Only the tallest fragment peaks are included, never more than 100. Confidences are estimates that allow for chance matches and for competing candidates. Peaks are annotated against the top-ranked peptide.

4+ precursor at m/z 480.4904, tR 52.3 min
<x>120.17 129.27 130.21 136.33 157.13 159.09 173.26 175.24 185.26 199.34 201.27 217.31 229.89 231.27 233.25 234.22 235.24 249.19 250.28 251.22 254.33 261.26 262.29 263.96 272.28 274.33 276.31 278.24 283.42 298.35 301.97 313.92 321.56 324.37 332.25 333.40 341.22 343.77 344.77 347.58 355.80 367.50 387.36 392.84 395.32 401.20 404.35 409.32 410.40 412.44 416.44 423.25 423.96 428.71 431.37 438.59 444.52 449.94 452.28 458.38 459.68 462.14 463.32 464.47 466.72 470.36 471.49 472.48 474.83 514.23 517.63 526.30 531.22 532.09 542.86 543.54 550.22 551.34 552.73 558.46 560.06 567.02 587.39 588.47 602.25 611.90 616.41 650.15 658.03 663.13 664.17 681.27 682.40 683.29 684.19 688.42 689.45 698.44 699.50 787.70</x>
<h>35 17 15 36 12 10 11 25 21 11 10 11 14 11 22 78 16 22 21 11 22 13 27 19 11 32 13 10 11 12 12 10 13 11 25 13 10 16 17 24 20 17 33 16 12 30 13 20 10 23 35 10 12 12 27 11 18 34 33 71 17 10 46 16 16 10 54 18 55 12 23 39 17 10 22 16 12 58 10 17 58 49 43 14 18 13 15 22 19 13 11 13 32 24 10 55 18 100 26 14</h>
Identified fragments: 175.24 (y1), 274.33 (y2), 387.36 (y3), 458.38 (y4), 587.39 (y5), 688.42 (y6), 560.06 (y10^2+), 341.22 (b3), 526.30 (b5), 401.20 (b7^2+), 449.94 (b8^2+), 567.02 (b10^2+), 616.41 (b11^2+), 157.13 (y1-H2O), 588.47 (y5 isotope), 689.45 (y6 isotope)
Plausible peptides: {"RPSANC[Carbamidomethyl]DPYAVTEAIVR": "99%"}
PTMs: carbamidomethylation on C6 | Chemical formula: C81H131N25O27S | Mass error: -2.2 ppm | Explained intensity: 24% | Neutral mass: 1917.932 Da

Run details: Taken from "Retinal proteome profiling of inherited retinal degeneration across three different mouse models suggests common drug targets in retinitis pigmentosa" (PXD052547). Source species: Mus musculus. Conditions of this sample: material: retina; genotype: RhoP23H/WT heterozygous; health: retinitis pigmentosa model (autosomal dominant). The digestion used trypsin. Fragmentation: HCD; instrument: Orbitrap Fusion Lumos. Fragment tolerance: 0.5 m/z.